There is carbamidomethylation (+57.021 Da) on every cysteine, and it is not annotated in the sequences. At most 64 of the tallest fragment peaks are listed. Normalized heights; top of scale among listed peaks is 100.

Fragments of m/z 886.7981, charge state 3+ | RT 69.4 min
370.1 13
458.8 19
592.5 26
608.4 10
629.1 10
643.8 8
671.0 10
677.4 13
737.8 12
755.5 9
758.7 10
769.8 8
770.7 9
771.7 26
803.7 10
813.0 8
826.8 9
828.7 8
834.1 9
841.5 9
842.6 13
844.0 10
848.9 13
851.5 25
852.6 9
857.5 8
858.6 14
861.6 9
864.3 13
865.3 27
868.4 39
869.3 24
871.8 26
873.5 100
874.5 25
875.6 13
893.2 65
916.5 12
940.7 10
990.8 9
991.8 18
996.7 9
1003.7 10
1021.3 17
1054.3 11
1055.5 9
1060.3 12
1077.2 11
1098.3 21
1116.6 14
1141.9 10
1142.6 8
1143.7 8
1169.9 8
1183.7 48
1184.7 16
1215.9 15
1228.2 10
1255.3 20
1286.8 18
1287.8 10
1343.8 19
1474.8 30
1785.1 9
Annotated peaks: y7 = 677.4, y9 +PV = 873.5, y13 = 1183.7, y13^2 = 592.5, y16^2 +VQM = 771.7, y18^2 +SI = 871.8, b9 = 916.5, b11 +SI = 1116.6, b13 +VQ = 1343.8, b14 +M = 1474.8, b18^2 = 893.2, y9 13C = 874.5, y13 13C = 1184.7
Ranked matches:
1. ALN[Deamidated]GMDSLLSIVQMPGGVPVATTSIGK picked at isotope +1 (fairly high)
Matched intensity: 40%; Bonds covered: 6 of 26; Taxon: Bacillus subtilis; Precursor neutral mass: 2657.372 Da (M+1 peak)

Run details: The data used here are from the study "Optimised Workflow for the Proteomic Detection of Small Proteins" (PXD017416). Organism: Bacillus subtilis subsp. subtilis str. 168. Sample details: strain: 168 trp+; material: cells (intracellular proteins); extract: Lys-C digest; method: LTQ Orbitrap Elite, CID. For these spectra the fragmentation method was CID. The fragment scans are low resolution (about ±0.5 m/z).